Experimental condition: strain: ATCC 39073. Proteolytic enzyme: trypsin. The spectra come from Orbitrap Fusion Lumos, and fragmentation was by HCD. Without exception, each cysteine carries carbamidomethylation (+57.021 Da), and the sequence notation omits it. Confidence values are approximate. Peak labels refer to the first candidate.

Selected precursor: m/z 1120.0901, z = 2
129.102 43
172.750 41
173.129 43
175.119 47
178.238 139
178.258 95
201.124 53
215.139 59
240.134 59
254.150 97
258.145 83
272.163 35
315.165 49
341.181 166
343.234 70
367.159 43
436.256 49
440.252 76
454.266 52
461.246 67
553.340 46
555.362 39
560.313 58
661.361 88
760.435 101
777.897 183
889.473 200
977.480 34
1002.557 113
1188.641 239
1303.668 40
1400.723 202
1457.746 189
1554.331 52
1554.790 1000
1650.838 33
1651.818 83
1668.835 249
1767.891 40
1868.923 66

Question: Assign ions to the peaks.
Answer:
- 175.119: y1 +R
- 461.246: y4 +QGT
- 560.313: y5 +V
- 661.361: y6 +T
- 760.435: y7 +V
- 889.473: y8 +E
- 1002.557: y9 +I
- 1188.641: y10 +W
- 1303.668: y11 +D
- 1400.723: y12 +P
- 1457.746: y13 +G
- 1554.790: y14 +P
- 777.897: y14^2
- 1668.835: y15 +N
- 1767.891: y16 +V
- 1868.923: y17 +T
- 215.139: b2 +IT
- 272.163: b3 +G
- 1650.838: y15-H2O
- 1651.818: y15-NH3
- 254.150: b3-H2O
- 454.266: b5-H2O
- 553.340: b6-H2O
- 173.129: int VT-CO
- 201.124: int VT
- 240.134: int TGV-H2O
- 258.145: int TGV
- 315.165: int TVN
- 367.159: int PGPD

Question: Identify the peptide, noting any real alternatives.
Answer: ITGVTVNPGPDWIEVTVQGTR 0.99

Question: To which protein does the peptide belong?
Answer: N-acetylmuramoyl-L-alanine amidase (Moth_0517, Q2RL42), residues 363 to 383 (shared; other genes: 1).